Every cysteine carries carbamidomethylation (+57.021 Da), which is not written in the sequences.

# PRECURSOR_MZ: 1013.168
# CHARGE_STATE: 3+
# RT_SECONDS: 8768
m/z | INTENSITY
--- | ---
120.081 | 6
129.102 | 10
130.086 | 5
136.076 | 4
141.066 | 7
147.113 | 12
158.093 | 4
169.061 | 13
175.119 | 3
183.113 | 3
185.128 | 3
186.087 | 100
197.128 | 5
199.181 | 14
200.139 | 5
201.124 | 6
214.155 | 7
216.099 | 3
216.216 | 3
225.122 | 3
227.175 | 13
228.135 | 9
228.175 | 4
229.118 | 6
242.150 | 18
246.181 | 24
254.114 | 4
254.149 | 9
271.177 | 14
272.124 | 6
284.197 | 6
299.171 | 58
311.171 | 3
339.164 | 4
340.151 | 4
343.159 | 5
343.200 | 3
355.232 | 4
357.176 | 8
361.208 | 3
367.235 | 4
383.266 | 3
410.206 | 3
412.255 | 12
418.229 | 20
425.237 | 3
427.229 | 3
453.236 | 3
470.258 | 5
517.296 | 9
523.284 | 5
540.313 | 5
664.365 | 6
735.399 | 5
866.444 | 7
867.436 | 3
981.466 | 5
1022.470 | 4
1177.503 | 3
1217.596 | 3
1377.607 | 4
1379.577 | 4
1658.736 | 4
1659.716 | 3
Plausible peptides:
1. ANIIQIDLNPSSIGSHCHVDMAFVGDVK (high, 99%)
Calculated mass: 3036.4797 Da; Protein match: Pyruvate dehydrogenase [ubiquinone] (poxB, B4F191); Protein positions: 287-314; Order not shown by the fragments: A1-N2, I6-I13, G14-C17, H18-V19
Annotation: 147.11 -> y1 +K | 246.18 -> y2 +V | 361.21 -> y3 +D | 418.23 -> y4 +G | 517.30 -> y5 +V | 664.37 -> y6 +F | 735.40 -> y7 +A | 866.44 -> y8 +M | 981.47 -> y9 +D | 1217.60 -> y11 +HV | 1658.74 -> y15 | 186.09 -> b2 +AN | 299.17 -> b3 +I | 412.26 -> b4 +I | 540.31 -> b5 +Q | 129.10 -> y1-H2O | 130.09 -> y1-NH3 | 343.20 -> y3-H2O | 169.06 -> b2-NH3 | 523.28 -> b5-NH3 | 158.09 -> a2 | 271.18 -> a3 | 183.11 -> internal-SI-H2O | 199.18 -> internal-II-CO | 200.14 -> internal-NI-CO | 201.12 -> internal-SI | 214.16 -> internal-IQ-CO | 227.18 -> internal-II | 228.14 -> internal-NI | 229.12 -> internal-ID | 242.15 -> internal-IQ | 254.11 -> internal-PSS-H2O | 272.12 -> internal-PSS | 343.16 -> internal-DLN | 355.23 -> internal-IIQ | 357.18 -> internal-QID | 470.26 -> internal-IQID | 120.08 -> Imm-F

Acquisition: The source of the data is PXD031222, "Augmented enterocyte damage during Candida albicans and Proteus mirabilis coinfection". The study's record names Candida albicans and Proteus mirabilis HI4320. Sample details: strain: HI4320; medium: KBM cell culture medium; treatment: none (unconditioned medium); time: 5 h. The digest was prepared with trypsin. The spectra were recorded on Q Exactive HF.